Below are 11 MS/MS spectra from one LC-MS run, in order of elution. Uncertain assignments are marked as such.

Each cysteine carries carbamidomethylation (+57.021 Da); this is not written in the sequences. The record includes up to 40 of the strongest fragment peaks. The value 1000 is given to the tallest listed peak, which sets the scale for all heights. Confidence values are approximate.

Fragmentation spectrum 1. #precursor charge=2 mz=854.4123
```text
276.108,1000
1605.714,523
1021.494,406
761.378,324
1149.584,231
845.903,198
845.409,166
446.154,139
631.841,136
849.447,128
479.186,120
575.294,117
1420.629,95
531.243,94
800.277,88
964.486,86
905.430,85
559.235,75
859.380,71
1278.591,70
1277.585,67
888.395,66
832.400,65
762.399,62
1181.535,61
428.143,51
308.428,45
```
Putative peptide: AN(+0.98)GSDIKGDSTQTSLGR
Assignment confidence: fairly confident, 90%
Mods: deamidation on N2
Taxon: Myxococcus xanthus
Neutral mass: 1706.810 Da
Fragment annotation:
- 762.399: y7
- 849.447: y8
- 964.486: y9
- 1021.494: y10
- 1149.584: y11
- 575.294: y11++
- 631.841: y12++
- 761.378: y15++
- 446.154: b5
- 559.235: b6
- 859.380: b9
- 428.143: b5-H2O
- 531.243: a6
- 845.409: precursor-H2O++
- 845.903: precursor-NH3++

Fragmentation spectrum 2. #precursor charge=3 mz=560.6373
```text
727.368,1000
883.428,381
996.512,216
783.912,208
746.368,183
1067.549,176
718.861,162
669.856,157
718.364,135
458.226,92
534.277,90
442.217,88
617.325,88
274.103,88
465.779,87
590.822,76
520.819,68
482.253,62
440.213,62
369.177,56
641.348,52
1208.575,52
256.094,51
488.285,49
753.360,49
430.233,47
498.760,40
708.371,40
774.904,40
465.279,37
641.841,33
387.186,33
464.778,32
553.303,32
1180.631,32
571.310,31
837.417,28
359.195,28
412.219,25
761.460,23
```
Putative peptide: LLN(+0.98)GTLALHEELEAR
Assignment confidence: confident, 99%
Mods: deamidation on N3
Taxon: Myxococcus xanthus
Neutral mass: 1678.890 Da
Fragment annotation:
- 488.285: y4
- 617.325: y5
- 746.368: y6
- 883.428: y7
- 442.217: y7++
- 996.512: y8
- 498.760: y8++
- 1067.549: y9
- 534.277: y9++
- 1180.631: y10
- 590.822: y10++
- 641.348: y11++
- 669.856: y12++
- 727.368: y13++
- 783.912: y14++
- 718.364: y13-H2O++
- 718.861: y13-NH3++
- 774.904: y14-H2O++
- 256.094: int(N(+0.98)GT-H2O)
- 274.103: int(N(+0.98)GT)
- 387.186: int(LN(+0.98)GT)

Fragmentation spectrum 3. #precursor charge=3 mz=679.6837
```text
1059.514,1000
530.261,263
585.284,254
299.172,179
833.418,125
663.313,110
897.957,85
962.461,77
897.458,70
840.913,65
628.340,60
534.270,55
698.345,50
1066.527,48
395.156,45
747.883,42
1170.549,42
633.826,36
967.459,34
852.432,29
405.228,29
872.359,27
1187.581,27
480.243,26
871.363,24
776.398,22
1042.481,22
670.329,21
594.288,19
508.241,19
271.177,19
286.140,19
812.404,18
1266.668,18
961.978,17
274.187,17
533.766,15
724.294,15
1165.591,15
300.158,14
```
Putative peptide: IELGEVETVVDSHPEVQR selected as M+1
Assignment confidence: confident, 99%
Mods: none
Taxon: Myxococcus xanthus
Neutral mass: 2036.029 Da (M+1 peak)
Fragment annotation:
- 628.340: y5
- 852.432: y7
- 967.459: y8
- 1066.527: y9
- 533.766: y9++
- 1165.591: y10
- 633.826: y11++
- 698.345: y12++
- 747.883: y13++
- 812.404: y14++
- 840.913: y15++
- 897.458: y16++
- 961.978: y17++
- 534.270: y9++ 13C
- 897.957: y16++ 13C

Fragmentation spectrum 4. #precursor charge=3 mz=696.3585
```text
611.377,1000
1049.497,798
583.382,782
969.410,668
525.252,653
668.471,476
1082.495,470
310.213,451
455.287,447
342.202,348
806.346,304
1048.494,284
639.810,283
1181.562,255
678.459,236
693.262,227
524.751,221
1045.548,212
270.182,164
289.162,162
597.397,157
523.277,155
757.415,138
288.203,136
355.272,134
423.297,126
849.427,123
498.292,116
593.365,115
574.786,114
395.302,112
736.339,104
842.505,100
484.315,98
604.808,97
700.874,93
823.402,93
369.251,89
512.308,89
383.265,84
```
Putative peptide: SADEGIIVAASDDPTLKDLR selected as M+1
Assignment confidence: tentative, 60%
Neutral mass: 2086.054 Da (M+1 peak)
Fragment annotation:
- 288.203: y2
- 842.505: y7
- 700.874: y13++
- 757.415: y14++

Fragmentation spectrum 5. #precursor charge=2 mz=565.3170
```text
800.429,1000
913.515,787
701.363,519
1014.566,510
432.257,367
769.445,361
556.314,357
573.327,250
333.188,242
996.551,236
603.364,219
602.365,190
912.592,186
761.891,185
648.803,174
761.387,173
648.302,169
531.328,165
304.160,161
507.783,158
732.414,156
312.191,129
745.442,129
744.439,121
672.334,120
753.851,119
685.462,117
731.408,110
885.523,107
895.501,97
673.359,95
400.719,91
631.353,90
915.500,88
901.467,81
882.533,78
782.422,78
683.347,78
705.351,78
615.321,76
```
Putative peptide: KGEWSIVLTP
Assignment confidence: leaning, 70%
Neutral mass: 1128.619 Da
Fragment annotation:
- 701.363: b6
- 800.429: b7
- 400.719: b7++
- 913.515: b8
- 1014.566: b9
- 507.783: b9++
- 312.191: y3-H2O
- 683.347: b6-H2O
- 782.422: b7-H2O
- 895.501: b8-H2O
- 996.551: b9-H2O
- 885.523: a8
- 556.314: precursor-H2O++

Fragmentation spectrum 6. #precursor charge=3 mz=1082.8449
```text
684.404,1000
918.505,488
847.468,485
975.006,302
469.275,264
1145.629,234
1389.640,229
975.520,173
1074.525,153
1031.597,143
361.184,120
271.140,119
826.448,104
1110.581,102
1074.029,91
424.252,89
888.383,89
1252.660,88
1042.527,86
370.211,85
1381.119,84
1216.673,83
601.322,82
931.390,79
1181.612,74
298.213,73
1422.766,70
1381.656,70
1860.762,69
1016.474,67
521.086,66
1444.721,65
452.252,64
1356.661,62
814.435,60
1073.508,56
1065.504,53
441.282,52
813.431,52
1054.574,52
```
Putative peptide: VVVGNPPYSEGQESEN(+0.98)DNNANLAYPLLDAR
Assignment confidence: doubtful, 30%
Lower-ranked matches: VVVGNPPYSEGQESENDN(+0.98)NANLAYPLLDAR (doubtful, 30%); VVVGNPPYSEGQESENDNN(+0.98)ANLAYPLLDAR (doubtful, 25%)
These differ only in where the modification sits.
Taxon: Myxococcus xanthus
Neutral mass: 3245.513 Da
Fragment annotation under the best match:
- 361.184: y3
- 684.404: y6
- 847.468: y7
- 918.505: y8
- 1031.597: y9
- 1145.629: y10
- 1216.673: y11
- 1389.640: y25++
- 298.213: b3
- 469.275: b5
- 826.448: b8
- 1042.527: b10
- 1356.661: b13
- 1065.504: y19-H2O++
- 1381.119: y25-NH3++
- 452.252: b5-NH3
- 441.282: a5
- 271.140: int(VGN)
- 370.211: int(VVGN)

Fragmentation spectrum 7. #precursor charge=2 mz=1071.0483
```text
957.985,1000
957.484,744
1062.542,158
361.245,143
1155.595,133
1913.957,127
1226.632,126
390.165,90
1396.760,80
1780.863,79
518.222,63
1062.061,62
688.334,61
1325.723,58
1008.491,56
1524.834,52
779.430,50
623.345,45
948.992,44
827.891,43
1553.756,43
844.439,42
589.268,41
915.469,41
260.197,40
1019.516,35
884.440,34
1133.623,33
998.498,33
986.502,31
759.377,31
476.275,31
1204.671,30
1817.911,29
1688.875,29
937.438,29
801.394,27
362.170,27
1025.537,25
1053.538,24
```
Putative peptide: not identified
Neutral mass: 2140.082 Da

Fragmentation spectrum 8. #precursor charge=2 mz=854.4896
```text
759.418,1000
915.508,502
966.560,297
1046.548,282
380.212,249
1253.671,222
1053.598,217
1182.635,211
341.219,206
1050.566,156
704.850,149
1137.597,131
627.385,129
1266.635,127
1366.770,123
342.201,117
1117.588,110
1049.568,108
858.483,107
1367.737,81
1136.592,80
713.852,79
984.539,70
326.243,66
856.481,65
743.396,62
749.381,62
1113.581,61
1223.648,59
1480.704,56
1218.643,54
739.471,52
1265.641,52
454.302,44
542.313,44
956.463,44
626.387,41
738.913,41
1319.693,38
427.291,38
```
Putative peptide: VLQLAESPEIPLLER selected as M+1
Assignment confidence: fairly confident, 90%
Mods: none
Taxon: Myxococcus xanthus
Neutral mass: 1706.965 Da (M+1 peak)
Fragment annotation:
- 627.385: y5
- 966.560: y8
- 1053.598: y9
- 1182.635: y10
- 1253.671: y11
- 1366.770: y12
- 341.219: b3
- 454.302: b4
- 738.913: y13-H2O++

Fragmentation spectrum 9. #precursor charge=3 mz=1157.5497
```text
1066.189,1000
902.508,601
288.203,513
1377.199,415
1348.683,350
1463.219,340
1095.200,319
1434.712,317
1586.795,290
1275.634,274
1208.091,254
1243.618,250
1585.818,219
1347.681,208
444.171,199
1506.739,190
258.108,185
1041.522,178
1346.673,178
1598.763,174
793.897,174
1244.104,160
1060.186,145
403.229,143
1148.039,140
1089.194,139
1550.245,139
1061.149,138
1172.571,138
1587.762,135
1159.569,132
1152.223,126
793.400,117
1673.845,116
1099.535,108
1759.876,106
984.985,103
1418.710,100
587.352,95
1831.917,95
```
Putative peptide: no reliable match
Neutral mass: 3469.627 Da

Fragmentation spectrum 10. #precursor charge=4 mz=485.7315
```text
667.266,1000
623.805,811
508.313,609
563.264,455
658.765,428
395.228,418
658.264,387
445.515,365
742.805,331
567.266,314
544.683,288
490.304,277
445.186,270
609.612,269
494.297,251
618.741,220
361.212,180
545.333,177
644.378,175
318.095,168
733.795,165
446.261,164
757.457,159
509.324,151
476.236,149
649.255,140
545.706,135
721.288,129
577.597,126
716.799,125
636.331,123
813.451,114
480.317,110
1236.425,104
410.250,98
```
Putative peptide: IPPTVVPFLEDMSDDVK plus a calcium ion in place of two protons (+37.947 Da), site not determined
Assignment confidence: tentative, 40%
Neutral mass: 1938.897 Da
Fragment annotation:
- 361.212: y3
- 476.236: y4
- 563.264: y5
- 618.741: y10++
- 667.266: y11++
- 716.799: y12++
- 508.313: b5
- 658.264: y11-H2O++
- 490.304: b5-H2O
- 480.317: a5
- 318.095: int(SDD)
- 395.228: int(PPTV)
- 494.297: int(PPTVV)
- 658.765: y11-H2O++ 13C

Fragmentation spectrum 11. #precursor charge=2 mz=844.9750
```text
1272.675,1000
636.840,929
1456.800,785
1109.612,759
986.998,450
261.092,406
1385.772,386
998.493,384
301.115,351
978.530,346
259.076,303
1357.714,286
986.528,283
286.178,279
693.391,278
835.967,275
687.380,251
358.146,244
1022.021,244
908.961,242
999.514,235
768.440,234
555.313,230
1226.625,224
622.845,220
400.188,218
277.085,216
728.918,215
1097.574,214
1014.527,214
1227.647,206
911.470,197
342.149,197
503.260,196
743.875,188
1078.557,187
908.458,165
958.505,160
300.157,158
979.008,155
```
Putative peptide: DGQVVIRPIMYIALT
Assignment confidence: confident, 99%
Mods: none
Taxon: Myxococcus xanthus
Neutral mass: 1687.935 Da
Fragment annotation:
- 301.115: b3
- 400.188: b4
- 768.440: b7
- 1109.612: b10
- 555.313: b10++
- 1272.675: b11
- 636.840: b11++
- 1385.772: b12
- 693.391: b12++
- 1456.800: b13
- 286.178: y3-H2O
- 835.967: precursor-H2O++

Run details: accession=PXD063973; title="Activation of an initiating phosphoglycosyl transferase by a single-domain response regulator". The analysed material came from Myxococcus xanthus DK 1622. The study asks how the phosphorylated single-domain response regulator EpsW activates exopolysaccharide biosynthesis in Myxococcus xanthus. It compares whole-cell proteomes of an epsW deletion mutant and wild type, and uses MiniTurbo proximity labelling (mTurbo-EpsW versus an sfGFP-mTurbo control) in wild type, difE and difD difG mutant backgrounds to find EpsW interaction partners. Conditions of this sample: strain: DK1622 background; material: cells. Proteolysis: trypsin. Instrument used: Orbitrap Exploris 480. Fragmentation used: HCD.